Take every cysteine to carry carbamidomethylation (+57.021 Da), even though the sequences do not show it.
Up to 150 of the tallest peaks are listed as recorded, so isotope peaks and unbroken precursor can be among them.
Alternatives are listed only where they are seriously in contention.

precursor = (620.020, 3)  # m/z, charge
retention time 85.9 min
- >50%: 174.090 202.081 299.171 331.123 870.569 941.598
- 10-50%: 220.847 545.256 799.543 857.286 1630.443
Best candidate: NSELFGPTAAALINAIKK
Confidence: strong
Modified residues: none
Elemental formula: C84H140N22O25
Bond coverage: 5 of 17
Protein's organism: Streptococcus pneumoniae
Stretches of unproven order: N1-S2, L4-A9, L12-K18
Assignments:
  174.090 a2
  202.081 b2
  299.171 int. INA
  331.123 b3
  799.543 y7
  870.569 y8
  941.598 y9

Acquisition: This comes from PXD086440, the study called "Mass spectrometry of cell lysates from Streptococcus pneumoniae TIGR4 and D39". The study's record names Streptococcus pneumoniae TIGR4 and Streptococcus pneumoniae D39. The peptides result from digestion with trypsin. Note that the instrument was Q Exactive HF.